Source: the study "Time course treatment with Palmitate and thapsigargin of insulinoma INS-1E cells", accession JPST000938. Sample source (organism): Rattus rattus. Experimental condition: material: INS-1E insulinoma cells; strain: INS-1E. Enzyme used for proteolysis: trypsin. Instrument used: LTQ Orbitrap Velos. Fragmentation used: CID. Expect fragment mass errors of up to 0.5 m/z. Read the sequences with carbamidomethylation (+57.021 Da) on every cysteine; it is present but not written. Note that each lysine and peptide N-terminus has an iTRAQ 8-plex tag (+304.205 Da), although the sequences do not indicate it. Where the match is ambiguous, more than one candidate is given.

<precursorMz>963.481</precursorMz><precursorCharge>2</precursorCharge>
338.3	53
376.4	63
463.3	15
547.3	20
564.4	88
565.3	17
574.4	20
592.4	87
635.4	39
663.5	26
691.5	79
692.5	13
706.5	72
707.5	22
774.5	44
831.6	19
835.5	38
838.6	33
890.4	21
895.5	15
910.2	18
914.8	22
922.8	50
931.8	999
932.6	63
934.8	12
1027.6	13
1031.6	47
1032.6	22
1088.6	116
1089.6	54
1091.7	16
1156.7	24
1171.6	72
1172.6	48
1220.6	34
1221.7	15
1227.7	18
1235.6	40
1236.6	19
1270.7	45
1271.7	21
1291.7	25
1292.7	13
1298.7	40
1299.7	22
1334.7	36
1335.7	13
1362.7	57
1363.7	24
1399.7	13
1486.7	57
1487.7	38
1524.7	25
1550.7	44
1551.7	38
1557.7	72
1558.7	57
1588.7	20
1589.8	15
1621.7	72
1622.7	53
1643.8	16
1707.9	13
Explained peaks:
338.3	y2
376.4	b1
463.3	b2
564.4	y4
565.3	y4 13C
592.4	b3
635.4	y5
663.5	a4
691.5	b4
692.5	b4 13C
706.5	y6
707.5	y6 13C
835.5	y7
838.6	b5
895.5	b6
1031.6	y9
1032.6	y9 13C
1088.6	y10
1089.6	y10 13C
1091.7	b8
1220.6	b9
1221.7	b9 13C
1235.6	y11
1236.6	y11 13C
1291.7	b10
1292.7	b10 13C
1334.7	y12
1335.7	y12 13C
1362.7	b11
1363.7	b11 13C
1550.7	y14
1551.7	y14 13C
1588.7	b13
1589.8	b13 13C
Plausible peptides:
* ASEVM(ox)GPVEAAPEYR | 99%
Calculated mass: 1924.9507 Da
Share of listed intensity explained: 39%
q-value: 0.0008
From protein: U4/U6 small nuclear ribonucleoprotein Prp31 (Prpf31, A6KS26)
Location: 77-91
Precursor neutral mass: 1924.947 Da